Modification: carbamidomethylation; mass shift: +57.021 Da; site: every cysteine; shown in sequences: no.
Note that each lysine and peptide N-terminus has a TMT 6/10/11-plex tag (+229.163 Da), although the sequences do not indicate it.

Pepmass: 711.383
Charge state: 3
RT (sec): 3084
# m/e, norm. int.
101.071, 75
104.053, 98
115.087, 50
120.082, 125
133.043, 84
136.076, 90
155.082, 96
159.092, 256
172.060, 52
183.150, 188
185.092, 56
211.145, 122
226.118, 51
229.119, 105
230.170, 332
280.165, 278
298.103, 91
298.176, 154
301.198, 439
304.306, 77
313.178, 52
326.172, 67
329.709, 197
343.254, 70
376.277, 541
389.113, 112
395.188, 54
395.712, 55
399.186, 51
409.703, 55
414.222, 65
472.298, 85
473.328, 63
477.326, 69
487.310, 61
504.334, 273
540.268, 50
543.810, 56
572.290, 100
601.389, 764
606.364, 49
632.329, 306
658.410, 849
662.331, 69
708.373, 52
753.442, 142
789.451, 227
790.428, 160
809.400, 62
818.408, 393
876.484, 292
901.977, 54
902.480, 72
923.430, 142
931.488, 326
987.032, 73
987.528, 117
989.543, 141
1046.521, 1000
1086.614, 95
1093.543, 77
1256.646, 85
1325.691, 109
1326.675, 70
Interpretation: LECWIDPLSMGPQK
Confidence in the match: almost certain
Runners-up: none in contention
Modifications: only the fixed ones | Formula: C90[13C]8H156N20[15N]2O26S2 | Monoisotopic mass: 2131.1212 Da | Cleavages seen: 12 of 13 | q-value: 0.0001 | From protein: Regulatory associated protein of MTOR, complex 1 (Rptor, D3ZDU2) | Order taken from the database: P7-L8
Peak annotations: y1 = 376.277 | y2 = 504.334 | y3 = 601.389 | y3^2 = 301.198 | y4 = 658.410 | y4^2 = 329.709 | y5 = 789.451 | y6 = 876.484 | y8 = 1086.614 | y8^2 = 543.810 | b1 = 343.254 | b2 = 472.298 | b3 = 632.329 | b4 = 818.408 | b5 = 931.488 | b6 = 1046.521 | b8 = 1256.646 | y2-17 = 487.310 | b9-18 = 1325.691 | int(GP) = 155.082 | int(PL-28) = 183.150 | int(PL) = 211.145 | int(PQ) = 226.118 | int(ID) = 229.119 | int(PLS-18) = 280.165 | int(PLS) = 298.176 | int(IDP) = 326.172 | imm. Q = 101.071 | imm. M = 104.053 | imm. C(cam) = 133.043 | imm. W = 159.092 | tag ion = 230.170

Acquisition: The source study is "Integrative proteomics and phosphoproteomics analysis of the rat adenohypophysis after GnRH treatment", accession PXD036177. Taxonomy: Rattus norvegicus. The sample: material: adenohypophysis; multiplexed conditions: negative control and GnRH (gonadorelin) treated. Protein digestion was performed with trypsin. Which instrument and fragmentation? Q Exactive HF and HCD.